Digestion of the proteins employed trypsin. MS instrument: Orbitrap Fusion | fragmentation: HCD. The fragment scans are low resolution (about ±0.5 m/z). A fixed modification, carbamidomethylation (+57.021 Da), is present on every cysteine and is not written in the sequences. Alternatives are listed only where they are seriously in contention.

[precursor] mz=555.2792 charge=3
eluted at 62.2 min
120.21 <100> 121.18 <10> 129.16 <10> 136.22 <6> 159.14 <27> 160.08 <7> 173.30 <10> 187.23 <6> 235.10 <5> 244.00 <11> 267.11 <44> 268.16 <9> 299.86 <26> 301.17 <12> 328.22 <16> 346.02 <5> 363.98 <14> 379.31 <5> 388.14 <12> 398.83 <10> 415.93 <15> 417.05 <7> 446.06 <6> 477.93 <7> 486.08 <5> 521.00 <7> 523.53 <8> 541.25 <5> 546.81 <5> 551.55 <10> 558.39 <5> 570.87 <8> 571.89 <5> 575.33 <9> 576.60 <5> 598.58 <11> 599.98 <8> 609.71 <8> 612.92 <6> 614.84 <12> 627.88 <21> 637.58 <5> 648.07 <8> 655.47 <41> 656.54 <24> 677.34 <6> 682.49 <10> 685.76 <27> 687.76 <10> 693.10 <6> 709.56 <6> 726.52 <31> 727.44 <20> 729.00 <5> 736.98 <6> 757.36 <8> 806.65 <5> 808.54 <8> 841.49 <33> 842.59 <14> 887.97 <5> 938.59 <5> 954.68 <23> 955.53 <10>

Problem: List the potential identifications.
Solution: FFDGGWIDAPTRPGK
Probability: 0.99

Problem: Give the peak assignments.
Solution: y3 +PGK = 301.17 | y5 +TR = 558.39 | y6 +P = 655.47 | y6 2+ = 328.22 | y7 +A = 726.52 | y7 2+ = 363.98 | y8 +D = 841.49 | y9 +I = 954.68 | y9 2+ = 477.93 | y10 2+ +W = 570.87 | y12 2+ +GG = 627.88 | y13 2+ +D = 685.76 | b8 = 938.59 | b12 2+ = 682.49 | y1-H2O = 129.16 | y2-NH3 = 187.23 | a2 = 267.11 | immonium F = 120.21 | immonium W = 159.14 | y8 M+1 = 842.59 | y9 M+1 = 955.53

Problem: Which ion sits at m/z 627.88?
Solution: The ion at m/z 627.88 is y12 2+, corresponding to the last 12 residues (GGWIDAPTRPGK), charge 2+.

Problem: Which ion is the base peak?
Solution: The ion immonium F accounts for m/z 120.21: the immonium ion of phenylalanine.

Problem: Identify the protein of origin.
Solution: M3 family oligoendopeptidase (KEC54_15475, A0AAX3W9E2), residues 369 to 383; number of other genes with the same peptide: 2.